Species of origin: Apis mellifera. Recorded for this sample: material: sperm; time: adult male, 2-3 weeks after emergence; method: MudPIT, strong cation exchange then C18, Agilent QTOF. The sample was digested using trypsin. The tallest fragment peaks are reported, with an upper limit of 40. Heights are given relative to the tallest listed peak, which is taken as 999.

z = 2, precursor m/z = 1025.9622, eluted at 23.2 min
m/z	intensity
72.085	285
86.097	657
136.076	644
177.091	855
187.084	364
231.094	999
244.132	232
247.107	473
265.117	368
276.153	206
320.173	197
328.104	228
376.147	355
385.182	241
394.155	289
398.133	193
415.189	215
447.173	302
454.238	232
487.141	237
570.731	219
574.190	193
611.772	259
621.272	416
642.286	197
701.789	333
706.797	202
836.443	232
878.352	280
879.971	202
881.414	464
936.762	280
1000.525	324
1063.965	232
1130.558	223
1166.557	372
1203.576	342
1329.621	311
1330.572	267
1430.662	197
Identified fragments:
177.09  y(2)
86.10  Imm-L/I
136.08  Imm-Y
881.41  b(7)
621.27  b(5)
1166.56  b(10)
1329.62  b(11)
447.17  int(TEES)
276.15  y(3)
1430.66  b(12)
What it could be:
1) ERYGDFLGDIYTEESVSA - highly likely, 90%
PTMs: none; Molecular formula: C90H131N21O34; Monoisotopic mass: 2049.9167 Da; Bonds covered: 7 of 17; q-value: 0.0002; Termini: one end was not made by the enzyme